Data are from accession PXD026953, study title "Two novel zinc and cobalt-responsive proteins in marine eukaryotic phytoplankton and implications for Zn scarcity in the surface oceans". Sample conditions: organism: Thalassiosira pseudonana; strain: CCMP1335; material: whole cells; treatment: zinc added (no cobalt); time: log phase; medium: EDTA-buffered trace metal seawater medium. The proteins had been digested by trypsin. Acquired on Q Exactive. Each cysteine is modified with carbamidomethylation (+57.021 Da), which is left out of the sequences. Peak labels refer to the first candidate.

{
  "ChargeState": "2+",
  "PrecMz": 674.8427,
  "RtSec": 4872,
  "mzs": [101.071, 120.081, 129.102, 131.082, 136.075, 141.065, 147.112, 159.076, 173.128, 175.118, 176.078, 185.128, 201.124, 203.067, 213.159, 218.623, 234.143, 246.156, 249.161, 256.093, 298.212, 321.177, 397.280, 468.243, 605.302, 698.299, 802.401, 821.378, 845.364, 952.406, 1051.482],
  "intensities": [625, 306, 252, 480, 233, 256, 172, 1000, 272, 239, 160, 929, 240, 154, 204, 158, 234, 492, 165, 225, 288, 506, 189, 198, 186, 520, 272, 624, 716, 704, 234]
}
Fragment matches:
| m/z | ion |
|---|---|
| 175.118 | y1 +R |
| 246.156 | y2 +A |
| 605.302 | y6 |
| 821.378 | y8 +SE |
| 952.406 | y9 +M |
| 1051.482 | y10 +V |
| 185.128 | b2 +AI |
| 298.212 | b3 +I |
| 397.280 | b4 +V |
Match: AIIVMSESGNTAR
Est. probability: 90%
Other contenders: none in contention
Elemental formula: C55H97N17O20S; Precursor error: -8.0 ppm; Share of listed intensity explained: 35%; Backbone bonds with an ion: 7 of 12; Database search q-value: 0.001; Observed mass: 1347.671 Da